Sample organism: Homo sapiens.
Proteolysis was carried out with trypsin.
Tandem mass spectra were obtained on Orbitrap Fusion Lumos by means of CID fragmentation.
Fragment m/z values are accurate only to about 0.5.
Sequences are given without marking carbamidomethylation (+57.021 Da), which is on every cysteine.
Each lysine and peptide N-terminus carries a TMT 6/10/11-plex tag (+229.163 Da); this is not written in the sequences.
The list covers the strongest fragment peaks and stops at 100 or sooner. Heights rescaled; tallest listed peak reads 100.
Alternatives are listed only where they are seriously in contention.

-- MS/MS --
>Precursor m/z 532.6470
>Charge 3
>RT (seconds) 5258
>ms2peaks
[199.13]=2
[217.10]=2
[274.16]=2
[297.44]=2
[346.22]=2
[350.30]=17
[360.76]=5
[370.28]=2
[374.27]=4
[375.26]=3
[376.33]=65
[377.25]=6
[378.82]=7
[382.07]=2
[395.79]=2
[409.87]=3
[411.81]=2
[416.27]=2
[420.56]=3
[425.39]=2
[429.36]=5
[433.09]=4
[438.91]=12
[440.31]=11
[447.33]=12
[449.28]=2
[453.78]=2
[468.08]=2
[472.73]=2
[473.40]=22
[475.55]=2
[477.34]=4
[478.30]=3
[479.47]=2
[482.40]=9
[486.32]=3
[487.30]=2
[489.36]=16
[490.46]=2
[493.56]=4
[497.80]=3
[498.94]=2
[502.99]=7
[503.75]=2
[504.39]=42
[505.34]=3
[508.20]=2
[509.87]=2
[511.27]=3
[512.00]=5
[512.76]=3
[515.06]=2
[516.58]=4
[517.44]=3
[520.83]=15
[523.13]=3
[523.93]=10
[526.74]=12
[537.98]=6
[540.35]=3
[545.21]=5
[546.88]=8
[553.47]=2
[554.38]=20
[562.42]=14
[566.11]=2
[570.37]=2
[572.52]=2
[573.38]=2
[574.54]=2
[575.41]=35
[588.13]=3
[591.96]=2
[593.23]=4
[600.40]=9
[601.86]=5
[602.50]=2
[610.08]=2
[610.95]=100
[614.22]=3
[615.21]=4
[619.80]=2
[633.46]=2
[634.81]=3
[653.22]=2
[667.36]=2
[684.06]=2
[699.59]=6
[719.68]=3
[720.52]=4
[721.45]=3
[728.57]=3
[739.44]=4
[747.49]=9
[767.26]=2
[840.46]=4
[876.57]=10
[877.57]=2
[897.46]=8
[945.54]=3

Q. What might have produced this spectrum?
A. M[Oxidation]QYATGPLLK, very strong, 99%

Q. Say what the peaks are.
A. y4++ = 350.30, y1 = 376.33, y5++ = 378.82, y6++ = 429.36, b6-H2O++ = 440.31, a2 = 477.34, y2 = 489.36, y2 13C = 490.46, precursor-H2O+++ = 526.74, b8++ = 554.38, y3 = 602.50, y4 = 699.59, b4 = 739.44, b5 = 840.46, b6 = 897.46